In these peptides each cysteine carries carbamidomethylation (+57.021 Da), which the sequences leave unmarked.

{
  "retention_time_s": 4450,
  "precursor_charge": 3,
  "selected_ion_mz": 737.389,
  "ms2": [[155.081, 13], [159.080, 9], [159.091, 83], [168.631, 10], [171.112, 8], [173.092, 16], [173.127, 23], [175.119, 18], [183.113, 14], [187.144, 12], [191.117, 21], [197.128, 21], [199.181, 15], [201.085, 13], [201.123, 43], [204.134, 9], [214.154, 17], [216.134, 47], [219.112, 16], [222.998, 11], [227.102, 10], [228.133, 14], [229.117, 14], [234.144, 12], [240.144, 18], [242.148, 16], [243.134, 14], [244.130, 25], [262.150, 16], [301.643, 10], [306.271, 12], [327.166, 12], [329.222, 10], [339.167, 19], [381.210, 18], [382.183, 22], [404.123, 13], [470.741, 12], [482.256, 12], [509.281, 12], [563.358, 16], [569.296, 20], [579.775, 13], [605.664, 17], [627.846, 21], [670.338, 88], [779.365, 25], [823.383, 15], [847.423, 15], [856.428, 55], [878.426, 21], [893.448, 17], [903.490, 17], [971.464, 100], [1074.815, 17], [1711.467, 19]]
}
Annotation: 159.091 is W immonium | 173.127 is VT-28 internal | 183.113 is VT-18 internal | 201.123 is VT internal | 214.154 is a2 | 216.134 is y2-18 | 228.133 is LN internal | 229.117 is LD internal | 234.144 is y2 | 242.148 is b2 | 339.167 is b3-17 | 381.210 is y3 | 482.256 is y4 | 569.296 is y5 | 670.338 is y6 | 856.428 is y8 | 971.464 is y9
Potential peptides:
- QLNLKLLDNWDSVTSTFSK picked at isotope +1 - 90%
Chemical formula: C99H157N25O32 | Monoisotopic mass: 2208.1426 Da | Bonds covered: 8 of 18 | Source protein: Apolipoprotein A-I (APOA1, P02647) | Location: 65-83 | Protein's organism: Homo sapiens | Order taken from the database: Q1-L2, N3-W10, S12-V13, S18-K19

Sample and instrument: The sample derives from Homo sapiens. Recorded for this sample: material: urine; method: MStern blot, Q Exactive, 75 min gradient, DDA. Proteolysis was carried out with trypsin. The technique used to fragment the peptides was HCD.